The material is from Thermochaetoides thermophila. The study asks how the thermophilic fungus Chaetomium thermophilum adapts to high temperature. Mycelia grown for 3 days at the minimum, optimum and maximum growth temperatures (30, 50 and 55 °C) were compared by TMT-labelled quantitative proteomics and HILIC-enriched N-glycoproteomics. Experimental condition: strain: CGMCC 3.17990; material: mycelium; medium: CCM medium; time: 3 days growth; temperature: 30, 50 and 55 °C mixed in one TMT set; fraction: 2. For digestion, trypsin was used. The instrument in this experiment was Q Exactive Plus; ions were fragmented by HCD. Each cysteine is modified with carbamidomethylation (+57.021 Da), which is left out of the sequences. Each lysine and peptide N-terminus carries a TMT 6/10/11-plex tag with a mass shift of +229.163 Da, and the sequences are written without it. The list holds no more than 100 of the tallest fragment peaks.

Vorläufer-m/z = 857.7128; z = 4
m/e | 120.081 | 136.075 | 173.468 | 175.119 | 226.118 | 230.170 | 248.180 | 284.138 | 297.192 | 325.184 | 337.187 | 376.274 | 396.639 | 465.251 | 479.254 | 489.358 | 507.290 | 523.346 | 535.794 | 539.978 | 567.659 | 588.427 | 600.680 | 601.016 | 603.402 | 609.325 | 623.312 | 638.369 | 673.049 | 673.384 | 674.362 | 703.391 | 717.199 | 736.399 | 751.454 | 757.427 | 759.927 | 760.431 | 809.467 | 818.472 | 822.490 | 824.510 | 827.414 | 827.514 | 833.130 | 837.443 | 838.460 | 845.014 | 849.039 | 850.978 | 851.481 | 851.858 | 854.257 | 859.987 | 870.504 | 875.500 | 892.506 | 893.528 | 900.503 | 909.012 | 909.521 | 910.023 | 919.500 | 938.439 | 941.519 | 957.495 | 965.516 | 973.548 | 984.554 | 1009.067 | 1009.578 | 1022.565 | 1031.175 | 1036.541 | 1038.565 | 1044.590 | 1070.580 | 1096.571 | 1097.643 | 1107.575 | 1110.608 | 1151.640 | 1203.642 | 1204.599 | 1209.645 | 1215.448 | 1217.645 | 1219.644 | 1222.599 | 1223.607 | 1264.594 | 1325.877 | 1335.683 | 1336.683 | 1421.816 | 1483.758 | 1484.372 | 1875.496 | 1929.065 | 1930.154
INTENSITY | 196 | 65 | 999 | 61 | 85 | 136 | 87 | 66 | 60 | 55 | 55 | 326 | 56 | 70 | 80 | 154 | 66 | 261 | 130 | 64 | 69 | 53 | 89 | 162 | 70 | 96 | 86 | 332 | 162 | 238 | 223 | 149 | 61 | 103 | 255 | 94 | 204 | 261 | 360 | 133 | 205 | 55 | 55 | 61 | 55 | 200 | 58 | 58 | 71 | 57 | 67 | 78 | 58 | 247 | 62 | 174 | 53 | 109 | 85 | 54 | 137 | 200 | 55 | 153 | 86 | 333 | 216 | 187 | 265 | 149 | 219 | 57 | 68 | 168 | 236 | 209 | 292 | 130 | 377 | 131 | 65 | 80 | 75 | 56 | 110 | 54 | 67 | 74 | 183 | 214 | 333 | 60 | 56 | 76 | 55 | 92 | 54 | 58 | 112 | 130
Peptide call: AAFDEGKDLLVTVQAAMGEEAAIDFK selected as M+1
Assignment confidence: 85%
Modified residues: only the fixed ones
Chemical formula: C145[13C]12H251N32[15N]3O47S
Matched intensity: 31%
Bonds covered: 15 of 25
Peak labels:
imm. F 120.081
tag ion 230.170
y1 376.274
y2 523.346
y3 638.369
b9++ 703.391
y4 751.454
b10++ 759.927
b10++ 13C 760.431
b11++ 809.467
y5 822.490
b12-H2O++ 850.978
b12-NH3++ 851.481
b12++ 859.987
y6 893.528
b13++ 909.521
b13++ 13C 910.023
b14++ 973.548
b15++ 1009.067
y7 1022.565
b16++ 1044.590
b14-NH3 1929.065